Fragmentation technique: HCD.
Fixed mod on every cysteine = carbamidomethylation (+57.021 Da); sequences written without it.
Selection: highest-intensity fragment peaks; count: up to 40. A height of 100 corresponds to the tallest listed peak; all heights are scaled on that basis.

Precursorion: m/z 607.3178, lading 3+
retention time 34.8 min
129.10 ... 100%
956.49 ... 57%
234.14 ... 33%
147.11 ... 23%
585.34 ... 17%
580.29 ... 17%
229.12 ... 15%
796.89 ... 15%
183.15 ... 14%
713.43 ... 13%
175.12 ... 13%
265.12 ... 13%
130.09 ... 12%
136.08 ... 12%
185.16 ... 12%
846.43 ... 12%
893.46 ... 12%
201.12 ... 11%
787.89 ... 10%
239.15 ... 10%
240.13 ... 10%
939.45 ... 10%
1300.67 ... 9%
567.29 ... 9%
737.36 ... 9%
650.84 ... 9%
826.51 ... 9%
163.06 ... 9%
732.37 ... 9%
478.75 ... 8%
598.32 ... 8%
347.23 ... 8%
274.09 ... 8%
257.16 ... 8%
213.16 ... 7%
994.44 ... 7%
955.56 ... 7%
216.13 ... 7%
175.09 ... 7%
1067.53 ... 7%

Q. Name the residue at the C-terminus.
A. The residue is lysine (K).

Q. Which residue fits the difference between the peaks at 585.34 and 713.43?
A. The peaks are 128.09 apart, matching lysine (K) with residue mass 128.09.

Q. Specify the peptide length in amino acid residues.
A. 15 residues in total.

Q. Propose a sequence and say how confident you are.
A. KVEYSEEELKTHISK [almost certain]

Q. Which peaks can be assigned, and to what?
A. 129.10 [y1-H2O], 130.09 [y1-NH3], 136.08 [imm. Y], 147.11 [y1], 216.13 [y2-H2O], 234.14 [y2], 347.23 [y3], 585.34 [y5], 598.32 [y10-H2O^2], 650.84 [y11^2], 713.43 [y6], 732.37 [y12^2], 737.36 [b12^2], 787.89 [y13-H2O^2], 796.89 [y13^2], 826.51 [y7], 846.43 [y14^2], 955.56 [y8], 994.44 [b8], 1300.67 [y11]